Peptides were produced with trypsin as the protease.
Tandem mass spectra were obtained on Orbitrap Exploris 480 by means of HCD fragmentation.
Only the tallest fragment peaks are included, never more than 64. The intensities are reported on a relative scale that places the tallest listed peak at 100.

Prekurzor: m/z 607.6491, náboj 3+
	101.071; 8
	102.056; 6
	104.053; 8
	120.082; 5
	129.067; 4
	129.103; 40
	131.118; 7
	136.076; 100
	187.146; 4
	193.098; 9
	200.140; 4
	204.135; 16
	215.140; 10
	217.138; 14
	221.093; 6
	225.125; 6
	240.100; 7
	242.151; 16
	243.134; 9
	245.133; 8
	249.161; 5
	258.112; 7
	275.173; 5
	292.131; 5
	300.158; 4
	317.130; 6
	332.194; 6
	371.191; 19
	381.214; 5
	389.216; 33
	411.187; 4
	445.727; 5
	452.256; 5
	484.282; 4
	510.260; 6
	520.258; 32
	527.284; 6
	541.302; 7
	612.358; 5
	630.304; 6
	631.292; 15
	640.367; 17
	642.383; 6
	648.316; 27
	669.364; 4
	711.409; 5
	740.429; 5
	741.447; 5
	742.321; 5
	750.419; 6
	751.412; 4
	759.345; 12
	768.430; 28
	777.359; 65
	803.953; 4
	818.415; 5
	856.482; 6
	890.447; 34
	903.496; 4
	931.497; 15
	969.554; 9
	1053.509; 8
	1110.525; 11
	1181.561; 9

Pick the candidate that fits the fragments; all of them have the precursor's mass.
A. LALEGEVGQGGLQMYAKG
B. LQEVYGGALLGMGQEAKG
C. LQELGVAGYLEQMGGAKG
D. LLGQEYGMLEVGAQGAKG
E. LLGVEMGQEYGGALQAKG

LQELGVAGYLEQMGGAKG, labeled C. Matches among the b and y ions: 3 for A, 9 for B, 20 for C, 4 for D and 2 for E.

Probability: 0.99
Fragment assignments: [(101.07, "imm Q"), (102.06, "imm E"), (104.05, "imm M"), (129.07, "int AG"), (136.08, "imm Y"), (193.10, "int GY-CO"), (200.14, "int AK"), (204.14, "y2"), (215.14, "int EL-CO"), (221.09, "int GY"), (225.13, "b2-NH3"), (240.10, "int QE-H2O"), (242.15, "b2"), (243.13, "int EL"), (258.11, "int QE"), (275.17, "y3"), (292.13, "int AGY"), (300.16, "int ELG"), (317.13, "int QMG"), (332.19, "y4"), (371.19, "b3"), (389.22, "y5"), (445.73, "y9(2+)"), (484.28, "b4"), (520.26, "y6"), (541.30, "b5"), (631.29, "y7-NH3"), (640.37, "b6"), (648.32, "y7"), (711.41, "b7"), (740.43, "a8"), (750.42, "b8-H2O"), (759.35, "y8-H2O"), (768.43, "b8"), (777.36, "y8"), (890.45, "y9"), (903.50, "a9"), (931.50, "b9"), (1053.51, "y10"), (1110.53, "y11"), (1181.56, "y12")]